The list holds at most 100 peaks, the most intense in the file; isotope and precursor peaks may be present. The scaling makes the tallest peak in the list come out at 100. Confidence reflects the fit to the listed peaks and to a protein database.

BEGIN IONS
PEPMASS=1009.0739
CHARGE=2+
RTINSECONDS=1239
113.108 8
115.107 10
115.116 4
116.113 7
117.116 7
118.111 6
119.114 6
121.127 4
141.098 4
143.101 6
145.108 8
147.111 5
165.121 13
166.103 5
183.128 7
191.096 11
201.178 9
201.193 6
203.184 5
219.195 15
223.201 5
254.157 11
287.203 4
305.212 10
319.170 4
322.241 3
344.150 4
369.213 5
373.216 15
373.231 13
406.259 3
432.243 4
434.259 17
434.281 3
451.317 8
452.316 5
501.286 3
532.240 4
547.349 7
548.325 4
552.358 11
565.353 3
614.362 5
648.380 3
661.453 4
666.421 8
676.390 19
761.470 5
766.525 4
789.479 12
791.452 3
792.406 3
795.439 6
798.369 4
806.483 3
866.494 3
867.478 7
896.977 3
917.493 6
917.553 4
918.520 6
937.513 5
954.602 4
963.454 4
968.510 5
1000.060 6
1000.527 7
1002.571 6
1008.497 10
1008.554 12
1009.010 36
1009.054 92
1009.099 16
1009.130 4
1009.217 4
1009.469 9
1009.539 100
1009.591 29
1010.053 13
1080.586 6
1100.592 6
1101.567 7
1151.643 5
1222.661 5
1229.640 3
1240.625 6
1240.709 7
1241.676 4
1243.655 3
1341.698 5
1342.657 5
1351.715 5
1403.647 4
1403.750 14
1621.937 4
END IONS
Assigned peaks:
451.317,y1
565.353,y2
666.421,y3
795.439,y4
866.494,y5
937.513,y6
1100.592,y7
434.259,b1
547.349,b2
676.390,b3
789.479,b4
1080.586,b6
1151.643,b7
1222.661,b8
1351.715,b9
548.325,y2-NH3
406.259,a1
648.380,a3
1000.060,parent-H2O++
1000.527,parent-NH3++
305.212,whole tag
113.108,reporter ion
115.107,reporter ion
115.116,reporter ion
116.113,reporter ion
117.116,reporter ion
118.111,reporter ion
119.114,reporter ion
452.316,y1 isotope
Top hit: [iTRAQ8plex]-ELELQYAAETNK[iTRAQ8plex] (firm, 99%)
Chemical formula: C75[13C]14H145N21[15N]2O29
Precursor error: +17.0 ppm
Bonds covered: 11 of 11
Residues the ladder does not order: none

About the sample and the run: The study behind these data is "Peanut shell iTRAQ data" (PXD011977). Taxon: Arachis hypogaea. Conditions of this sample: run type: fraction series; material: shell; extract: high-pH reversed-phase peptide fraction; itraq channels: mixed treatment conditions. Protein cleavage by trypsin. Instrument used: TripleTOF 5600.